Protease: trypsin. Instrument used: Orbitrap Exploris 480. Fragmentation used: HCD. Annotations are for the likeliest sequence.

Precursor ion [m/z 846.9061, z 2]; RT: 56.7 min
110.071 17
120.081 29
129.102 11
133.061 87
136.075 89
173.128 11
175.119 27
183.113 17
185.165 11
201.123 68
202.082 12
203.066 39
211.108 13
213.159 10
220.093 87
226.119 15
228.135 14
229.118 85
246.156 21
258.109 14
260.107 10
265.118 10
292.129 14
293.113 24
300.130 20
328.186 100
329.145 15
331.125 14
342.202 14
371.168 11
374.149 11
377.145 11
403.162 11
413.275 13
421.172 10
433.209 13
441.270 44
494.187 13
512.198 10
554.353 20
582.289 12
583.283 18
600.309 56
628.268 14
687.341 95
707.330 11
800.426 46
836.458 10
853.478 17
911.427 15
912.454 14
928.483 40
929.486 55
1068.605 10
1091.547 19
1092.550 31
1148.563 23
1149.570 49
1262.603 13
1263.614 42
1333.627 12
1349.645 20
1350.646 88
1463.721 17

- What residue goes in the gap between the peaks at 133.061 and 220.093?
  Delta = 87.032; match: serine (S) (residue mass 87.032).

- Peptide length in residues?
  15 amino acid residues.

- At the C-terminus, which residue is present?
  N, asparagine.

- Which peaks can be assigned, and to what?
  y1 133.061, imm Y 136.075, a2 201.123, y2-H2O 202.082, y2-NH3 203.066, b2-H2O 211.108, y2 220.093, b2 229.118, internal NNA 300.130, b3 328.186, internal AEQ 329.145, y3-H2O 331.125, internal NNAA 371.168, internal EQY-H2O 403.162, a4 413.275, internal EQY 421.172, b4 441.270, y4-H2O 494.187, y4 512.198, b5 554.353, b8-NH3 836.458, b8 853.478

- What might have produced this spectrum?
  IDVLINNAAEQYESN
Assignment confidence: confident, 99%

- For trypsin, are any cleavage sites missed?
  None were missed.

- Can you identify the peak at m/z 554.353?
  At m/z 554.353 the ion is b5, which denotes the first 5 residues (IDVLI), charge 1+.

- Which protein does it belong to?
  3-oxoacyl-[acyl-carrier-protein] reductase (HID58_002387, A0ABQ8EMC5, Brassica napus), residues 163 to 177; the same sequence is also encoded elsewhere (other genes: 4).